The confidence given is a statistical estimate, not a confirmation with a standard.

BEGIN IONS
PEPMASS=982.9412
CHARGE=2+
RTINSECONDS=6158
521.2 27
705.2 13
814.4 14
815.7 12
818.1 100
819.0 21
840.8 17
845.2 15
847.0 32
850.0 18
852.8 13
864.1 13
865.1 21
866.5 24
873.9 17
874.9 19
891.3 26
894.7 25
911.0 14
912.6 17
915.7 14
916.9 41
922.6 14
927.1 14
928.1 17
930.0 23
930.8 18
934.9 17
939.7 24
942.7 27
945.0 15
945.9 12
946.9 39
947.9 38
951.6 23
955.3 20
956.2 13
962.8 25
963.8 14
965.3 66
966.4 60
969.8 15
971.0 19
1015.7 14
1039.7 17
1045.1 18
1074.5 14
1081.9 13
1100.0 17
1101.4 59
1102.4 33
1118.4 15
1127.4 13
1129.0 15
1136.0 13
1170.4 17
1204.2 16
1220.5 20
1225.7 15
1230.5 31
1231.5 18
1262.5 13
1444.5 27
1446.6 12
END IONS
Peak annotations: 521.2 (y3 +C(cam)WR); 705.2 (y5 +AI); 891.3 (y6 +W); 1101.4 (y8 +PI); 1230.5 (y9 +E); 818.1 (y12^2 +PC(cam)F); 874.9 (y13^2 +N); 1444.5 (b12); 1102.4 (y8 iso1); 1231.5 (y9 iso1)
Call: DTNPC(cam)FEPIWAIC(cam)WR
Confidence in the match: 99%
Mods: carbamidomethylation on C5 and carbamidomethylation on C13
Precursor error: -1.6 ppm
Explained intensity: 25%
Precursor neutral mass: 1963.868 Da

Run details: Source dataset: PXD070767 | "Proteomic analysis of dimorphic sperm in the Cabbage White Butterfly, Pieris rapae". Sample: Pieris rapae rapae. Sample details: health: wild-caught adult male. The peptides come from proteins digested with trypsin. Fragment spectra were generated by CID and measured on Orbitrap Fusion Lumos. MS2 resolution: low (0.5 m/z tolerance).